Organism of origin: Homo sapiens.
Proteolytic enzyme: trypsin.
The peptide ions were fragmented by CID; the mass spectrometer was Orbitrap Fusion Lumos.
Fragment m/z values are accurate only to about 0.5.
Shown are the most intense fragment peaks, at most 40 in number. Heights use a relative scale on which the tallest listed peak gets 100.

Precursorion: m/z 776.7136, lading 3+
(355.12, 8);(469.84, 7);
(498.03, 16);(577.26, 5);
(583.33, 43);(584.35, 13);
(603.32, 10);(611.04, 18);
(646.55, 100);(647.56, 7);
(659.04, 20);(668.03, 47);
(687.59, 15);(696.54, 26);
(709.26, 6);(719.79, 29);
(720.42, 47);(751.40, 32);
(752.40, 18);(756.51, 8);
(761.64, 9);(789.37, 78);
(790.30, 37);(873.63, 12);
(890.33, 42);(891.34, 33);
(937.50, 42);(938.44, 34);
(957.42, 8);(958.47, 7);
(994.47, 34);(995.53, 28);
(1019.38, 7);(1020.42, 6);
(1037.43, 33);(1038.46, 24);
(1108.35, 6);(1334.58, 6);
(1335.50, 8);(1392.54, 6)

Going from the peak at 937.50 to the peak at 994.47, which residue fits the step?
Gap: 56.97 | Match: glycine (G) | Residue mass: 57.02

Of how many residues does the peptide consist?
20 amino acid residues.

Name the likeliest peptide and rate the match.
[+229.1629]-GAGPAPAWGPEAFTPDWESR (confident, 99%)

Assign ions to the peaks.
577.26 y4, 789.37 y6, 890.33 y7, 1037.43 y8, 1108.35 y9, 1334.58 y11, 668.03 y11^2+, 696.54 y12^2+, 873.63 y15^2+, 957.42 y17^2+, 583.33 b5, 751.40 b7, 937.50 b8, 994.47 b9, 498.03 b9^2+, 611.04 b11^2+, 646.55 b12^2+, 719.79 b13^2+, 1019.38 y8-H2O, 659.04 y11-H2O^2+, 761.64 b14-H2O^2+, 687.59 y12-H2O^2+ or y12-NH3^2+, 584.35 b5 iso1, 752.40 b7 iso1, 790.30 y6 iso1, 1038.46 y8 iso1

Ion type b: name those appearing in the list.
b5, b7, b8, b9, b11, b12 and b13.

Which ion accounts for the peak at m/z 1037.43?
Peak at m/z 1037.43, assigned y8: the last 8 residues (FTPDWESR), charge 1+.